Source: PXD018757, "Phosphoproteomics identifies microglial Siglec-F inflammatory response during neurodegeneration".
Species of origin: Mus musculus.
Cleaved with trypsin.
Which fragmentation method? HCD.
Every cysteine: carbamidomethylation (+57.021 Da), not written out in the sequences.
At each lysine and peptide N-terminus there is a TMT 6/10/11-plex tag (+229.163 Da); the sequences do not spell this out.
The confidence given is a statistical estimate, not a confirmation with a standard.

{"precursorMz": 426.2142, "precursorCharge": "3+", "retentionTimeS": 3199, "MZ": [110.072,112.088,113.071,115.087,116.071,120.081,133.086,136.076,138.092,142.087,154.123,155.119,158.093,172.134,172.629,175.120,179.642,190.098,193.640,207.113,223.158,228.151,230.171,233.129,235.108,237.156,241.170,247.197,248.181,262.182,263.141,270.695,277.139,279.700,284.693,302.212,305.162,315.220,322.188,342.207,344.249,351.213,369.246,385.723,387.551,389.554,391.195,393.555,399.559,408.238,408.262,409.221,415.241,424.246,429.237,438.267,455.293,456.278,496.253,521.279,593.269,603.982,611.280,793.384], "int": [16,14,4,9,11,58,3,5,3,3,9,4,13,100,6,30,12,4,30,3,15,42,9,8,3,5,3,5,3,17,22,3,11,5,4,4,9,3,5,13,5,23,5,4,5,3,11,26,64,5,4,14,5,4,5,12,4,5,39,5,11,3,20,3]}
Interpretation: RS[Phospho]IDSSFR (99%)
Modified residues: phosphorylation on S2
Molecular formula: C48[13C]4H87N15[15N]O19P
Monoisotopic mass: 1275.6176 Da
Cleavages seen: 7 of 7
From protein: Heat shock 70 kDa protein 12B (Hspa12b, Q9CZJ2)
Taxon: Mus musculus
Neutral mass: 1275.621 Da
Order taken from the database: none
Assigned peaks: 120.081 is immonium F | 228.151 is b2-H3PO4^2+ | 496.253 is y4 | 175.120 is y1 | 193.640 is b1^2+ | 393.555 is p-H3PO4^3+ | 611.280 is y5 | 409.221 is y3 | 112.088 is immonium R-NH3 | 342.207 is b4-H3PO4^2+ | 158.093 is y1-NH3 | 593.269 is y5-H2O | 277.139 is b2^2+ | 391.195 is b4^2+ | 305.162 is y2-NH3 | 230.171 is intact tag | 322.188 is y2 | 429.237 is b6-H3PO4^2+ | 455.293 is b2-H3PO4 | 385.723 is b5-H3PO4^2+ | 284.693 is b3-H3PO4^2+ | 207.113 is int. SF-CO | 793.384 is y7-H3PO4 | 235.108 is int. SF